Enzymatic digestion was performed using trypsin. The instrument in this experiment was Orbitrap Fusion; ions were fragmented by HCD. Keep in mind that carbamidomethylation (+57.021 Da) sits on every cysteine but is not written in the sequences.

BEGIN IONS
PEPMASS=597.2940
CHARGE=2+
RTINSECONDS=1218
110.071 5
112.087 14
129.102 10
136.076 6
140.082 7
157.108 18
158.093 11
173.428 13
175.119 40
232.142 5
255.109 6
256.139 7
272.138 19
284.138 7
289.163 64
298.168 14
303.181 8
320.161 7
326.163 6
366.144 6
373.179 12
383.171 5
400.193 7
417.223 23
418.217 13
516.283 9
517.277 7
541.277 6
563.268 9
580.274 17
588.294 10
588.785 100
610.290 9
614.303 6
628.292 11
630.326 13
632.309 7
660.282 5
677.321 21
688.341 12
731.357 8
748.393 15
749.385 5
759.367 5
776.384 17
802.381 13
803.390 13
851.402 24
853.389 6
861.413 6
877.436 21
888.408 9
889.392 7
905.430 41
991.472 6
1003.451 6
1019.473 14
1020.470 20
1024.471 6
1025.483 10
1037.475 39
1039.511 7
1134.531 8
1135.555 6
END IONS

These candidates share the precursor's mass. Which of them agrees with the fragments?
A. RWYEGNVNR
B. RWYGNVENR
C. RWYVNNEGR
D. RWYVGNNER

The answer is B, RWYGNVENR.

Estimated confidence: high
Labelled peaks: {"112.09": "R-NH3 immonium", "136.08": "Y immonium", "157.11": "y1-H2O", "158.09": "y1-NH3", "175.12": "y1", "272.14": "y2-NH3", "289.16": "y2", "326.16": "b2-NH3", "400.19": "y3-H2O", "517.28": "y4", "563.27": "b4", "588.29": "precursor-H2O^2+", "588.79": "precursor-NH3^2+", "677.32": "b5", "688.34": "y6", "748.39": "a6", "759.37": "b6-NH3", "776.38": "b6", "851.40": "y7", "877.44": "a7", "888.41": "b7-NH3", "905.43": "b7", "991.47": "a8", "1019.47": "b8", "1020.47": "y8-NH3", "1037.48": "y8"}